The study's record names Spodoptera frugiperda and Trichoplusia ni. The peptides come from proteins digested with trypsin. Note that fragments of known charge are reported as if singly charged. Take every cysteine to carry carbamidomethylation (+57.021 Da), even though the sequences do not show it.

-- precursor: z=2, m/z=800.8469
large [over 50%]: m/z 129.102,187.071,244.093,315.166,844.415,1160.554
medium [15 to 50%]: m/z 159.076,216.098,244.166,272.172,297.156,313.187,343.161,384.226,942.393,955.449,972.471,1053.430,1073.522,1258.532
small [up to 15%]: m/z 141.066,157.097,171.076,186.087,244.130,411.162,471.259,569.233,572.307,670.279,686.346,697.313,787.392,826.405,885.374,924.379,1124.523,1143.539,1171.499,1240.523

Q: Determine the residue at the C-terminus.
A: K, that is, lysine.

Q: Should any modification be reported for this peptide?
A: Yes. What should be reported: phosphorylation on S14.

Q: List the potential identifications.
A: GEGVSTQGTNTSAS(+79.97)PK (very strong)

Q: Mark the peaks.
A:
244.166	y2 +PK
411.162	y3 +S(+79.97)
569.233	y5 +SA
670.279	y6 +T
885.374	y8 +TN
942.393	y9 +G
1171.499	y11 +TQ
1258.532	y12 +S
187.071	b2 +GE
244.093	b3 +G
343.161	b4 +V
129.102	y1-H2O
313.187	y3-H3PO4
384.226	y4-H3PO4
471.259	y5-H3PO4
572.307	y6-H3PO4
686.346	y7-H3PO4
787.392	y8-H3PO4
844.415	y9-H3PO4
924.379	y9-H2O
972.471	y10-H3PO4
1053.430	y10-NH3
1073.522	y11-H3PO4
1160.554	y12-H3PO4
1240.523	y12-H2O
159.076	a2
216.098	a3
315.166	a4
157.097	internal-GV
186.087	internal-QG
244.130	internal-GVS

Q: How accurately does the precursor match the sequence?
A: By calculation the m/z is 800.8462, which means an error of +0.9 ppm.